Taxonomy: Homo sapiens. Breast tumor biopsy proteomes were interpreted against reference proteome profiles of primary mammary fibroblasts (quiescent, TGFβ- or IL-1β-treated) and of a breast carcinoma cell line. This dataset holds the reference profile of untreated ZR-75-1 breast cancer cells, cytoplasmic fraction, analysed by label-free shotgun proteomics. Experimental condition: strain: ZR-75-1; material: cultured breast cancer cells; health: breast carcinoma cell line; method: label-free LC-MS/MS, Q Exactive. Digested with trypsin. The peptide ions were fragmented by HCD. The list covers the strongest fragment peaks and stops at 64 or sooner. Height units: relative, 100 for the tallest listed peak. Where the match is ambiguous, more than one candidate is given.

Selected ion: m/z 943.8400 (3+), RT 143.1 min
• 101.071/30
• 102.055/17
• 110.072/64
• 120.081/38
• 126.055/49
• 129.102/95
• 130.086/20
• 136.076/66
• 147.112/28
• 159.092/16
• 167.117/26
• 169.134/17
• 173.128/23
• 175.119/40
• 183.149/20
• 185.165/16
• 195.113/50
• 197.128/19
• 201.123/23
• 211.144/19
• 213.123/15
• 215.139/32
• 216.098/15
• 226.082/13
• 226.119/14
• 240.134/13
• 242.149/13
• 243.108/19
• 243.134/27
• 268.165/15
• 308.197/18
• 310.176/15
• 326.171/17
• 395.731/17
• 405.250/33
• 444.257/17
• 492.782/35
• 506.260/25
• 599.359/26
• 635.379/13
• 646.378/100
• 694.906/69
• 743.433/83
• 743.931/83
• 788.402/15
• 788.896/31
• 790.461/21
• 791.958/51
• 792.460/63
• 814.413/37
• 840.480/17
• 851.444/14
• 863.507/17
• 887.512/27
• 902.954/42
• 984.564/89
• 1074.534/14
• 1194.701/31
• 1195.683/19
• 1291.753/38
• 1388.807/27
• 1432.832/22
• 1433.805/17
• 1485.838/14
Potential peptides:
  VNQSENSVPPPPPPPPPLPPPPPNPIR selected as M+1 [40%]
  VNQSEN[Deamidated]SVPPPPPPPPPLPPPPPNPIR [25%]
  VN[Deamidated]QSENSVPPPPPPPPPLPPPPPNPIR [20%]
  VNQ[Deamidated]SENSVPPPPPPPPPLPPPPPNPIR [5%]
Source protein: Shootin-1 (SHTN1, A0MZ66) | Position in protein: 345-371 | Observed mass: 2828.498 Da (M+1 peak)
Labelled peaks (first sequence):
• 101.071/30 imm(Q)
• 102.055/17 imm(E)
• 110.072/64 unassigned
• 120.081/38 unassigned
• 126.055/49 unassigned
• 129.102/95 unassigned
• 130.086/20 unassigned
• 136.076/66 unassigned
• 147.112/28 unassigned
• 159.092/16 unassigned
• 167.117/26 unassigned
• 169.134/17 unassigned
• 173.128/23 unassigned
• 175.119/40 y1
• 183.149/20 unassigned
• 185.165/16 unassigned
• 195.113/50 unassigned
• 197.128/19 unassigned
• 201.123/23 unassigned
• 211.144/19 unassigned
• 213.123/15 unassigned
• 215.139/32 unassigned
• 216.098/15 unassigned
• 226.082/13 unassigned
• 226.119/14 unassigned
• 240.134/13 unassigned
• 242.149/13 unassigned
• 243.108/19 unassigned
• 243.134/27 unassigned
• 268.165/15 unassigned
• 308.197/18 int PPL
• 310.176/15 unassigned
• 326.171/17 unassigned
• 395.731/17 y7++
• 405.250/33 int PPPL
• 444.257/17 y8++
• 492.782/35 y9++
• 506.260/25 unassigned
• 599.359/26 int PPPPPL
• 635.379/13 unassigned
• 646.378/100 y12++
• 694.906/69 y13++
• 743.433/83 y14++
• 743.931/83 y14++ 13C
• 788.402/15 unassigned
• 788.896/31 unassigned
• 790.461/21 y7
• 791.958/51 y15++
• 792.460/63 y15++ 13C
• 814.413/37 unassigned
• 840.480/17 y16++
• 851.444/14 unassigned
• 863.507/17 unassigned
• 887.512/27 y8
• 902.954/42 unassigned
• 984.564/89 y9
• 1074.534/14 unassigned
• 1194.701/31 y11
• 1195.683/19 unassigned
• 1291.753/38 y12
• 1388.807/27 y13
• 1432.832/22 unassigned
• 1433.805/17 unassigned
• 1485.838/14 unassigned